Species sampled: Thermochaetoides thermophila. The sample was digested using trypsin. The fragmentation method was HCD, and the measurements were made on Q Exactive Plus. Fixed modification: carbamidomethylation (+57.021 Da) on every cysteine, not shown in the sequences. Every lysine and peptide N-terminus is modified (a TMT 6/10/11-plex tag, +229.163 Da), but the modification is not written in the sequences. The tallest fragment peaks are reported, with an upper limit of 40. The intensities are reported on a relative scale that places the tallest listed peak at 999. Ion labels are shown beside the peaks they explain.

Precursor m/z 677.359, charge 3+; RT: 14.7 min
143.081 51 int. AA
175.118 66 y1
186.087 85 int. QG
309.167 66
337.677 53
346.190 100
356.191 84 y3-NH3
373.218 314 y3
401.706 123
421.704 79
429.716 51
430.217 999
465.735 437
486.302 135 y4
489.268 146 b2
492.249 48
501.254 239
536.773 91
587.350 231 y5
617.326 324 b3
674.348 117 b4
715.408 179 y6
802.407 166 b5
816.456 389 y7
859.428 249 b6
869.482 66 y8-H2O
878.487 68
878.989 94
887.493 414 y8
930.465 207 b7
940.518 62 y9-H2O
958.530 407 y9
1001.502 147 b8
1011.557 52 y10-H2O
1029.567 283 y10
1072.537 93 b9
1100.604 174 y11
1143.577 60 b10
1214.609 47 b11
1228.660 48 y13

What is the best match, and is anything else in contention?
CVQGQGAAAAATQTLPTR
Probability correct: 0.99
Not ruled out: n/a

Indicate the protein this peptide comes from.
Uncharacterized protein (CTHT_0054070, G0SBM1, Chaetomium thermophilum), residues 156 to 173.

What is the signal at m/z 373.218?
m/z 373.218 is y3: the last 3 residues (PTR), charge 1+.